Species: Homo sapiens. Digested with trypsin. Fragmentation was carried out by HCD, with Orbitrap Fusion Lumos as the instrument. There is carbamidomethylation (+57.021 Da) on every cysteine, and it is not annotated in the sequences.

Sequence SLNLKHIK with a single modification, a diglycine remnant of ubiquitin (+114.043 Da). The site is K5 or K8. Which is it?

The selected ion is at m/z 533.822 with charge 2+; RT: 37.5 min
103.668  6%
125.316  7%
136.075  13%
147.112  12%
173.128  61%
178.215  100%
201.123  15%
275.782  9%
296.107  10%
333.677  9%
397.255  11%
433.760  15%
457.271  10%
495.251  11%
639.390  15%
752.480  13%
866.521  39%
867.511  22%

There is a fit between y1 at 147.112 and y3 at 397.255 and K5, and none between y1 at 147.112 and y3 at 397.255 and K8. The peptide is SLNLK(gg)HIK, with the modification on K5.

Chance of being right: 0.99
Peak annotations: y1 147.112 | y3 397.255 | y4 639.390 | y5 752.480 | y6 866.521 | y6++ 433.760 | b2 201.123 | a2 173.128